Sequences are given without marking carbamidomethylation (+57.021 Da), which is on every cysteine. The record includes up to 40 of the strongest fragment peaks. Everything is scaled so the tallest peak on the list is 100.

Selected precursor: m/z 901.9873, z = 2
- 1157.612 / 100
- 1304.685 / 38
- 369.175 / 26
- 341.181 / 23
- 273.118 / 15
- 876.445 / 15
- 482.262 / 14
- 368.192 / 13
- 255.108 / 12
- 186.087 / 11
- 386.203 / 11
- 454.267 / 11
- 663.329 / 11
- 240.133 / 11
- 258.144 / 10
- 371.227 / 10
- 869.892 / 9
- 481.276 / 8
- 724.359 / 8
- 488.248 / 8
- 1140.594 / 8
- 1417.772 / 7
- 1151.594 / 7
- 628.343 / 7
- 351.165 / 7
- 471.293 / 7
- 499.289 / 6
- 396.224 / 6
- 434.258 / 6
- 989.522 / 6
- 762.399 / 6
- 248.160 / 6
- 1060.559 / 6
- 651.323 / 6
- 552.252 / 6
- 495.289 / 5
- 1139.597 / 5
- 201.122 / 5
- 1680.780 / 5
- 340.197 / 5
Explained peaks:
201.122 → internal-VT
248.160 → y_2
255.108 → b_3-H2O
273.118 → b_3
368.192 → b_4-H2O
369.175 → b_4-NH3
386.203 → b_4
396.224 → internal-PAIN
434.258 → y_4
471.293 → a_5
481.276 → b_5-H2O
482.262 → b_5-NH3
495.289 → internal-PAINV
499.289 → b_5
628.343 → b_6-H2O
663.329 → y_6
762.399 → y_7
876.445 → y_8
989.522 → y_9
1060.559 → y_10
1139.597 → y_11-H2O
1140.594 → y_11-NH3
1157.612 → y_11
1304.685 → y_12
1417.772 → y_13
Best hit: NGTLLFPAINVNDSVTK (0.99)
PTMs: none; Elemental formula: C80H131N21O26; Calculated mass: 1801.9574 Da; Precursor mass error: +1.5 ppm; Cleavages seen: 11 of 16; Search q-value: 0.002; Observed mass: 1801.960 Da

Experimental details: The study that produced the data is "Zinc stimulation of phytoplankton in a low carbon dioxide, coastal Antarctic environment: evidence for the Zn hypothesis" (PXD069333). Shipboard incubation experiments with natural coastal Antarctic phytoplankton communities tested whether zinc, iron and vitamin B12 limit growth. Seawater was amended with iron, zinc, B12, combinations, or the iron chelator desferrioxamine B, and the biomass was analysed by metaproteomics to detect zinc and iron stress proteins. The peptides result from digestion with trypsin. Mass spectrometer used: Orbitrap Fusion.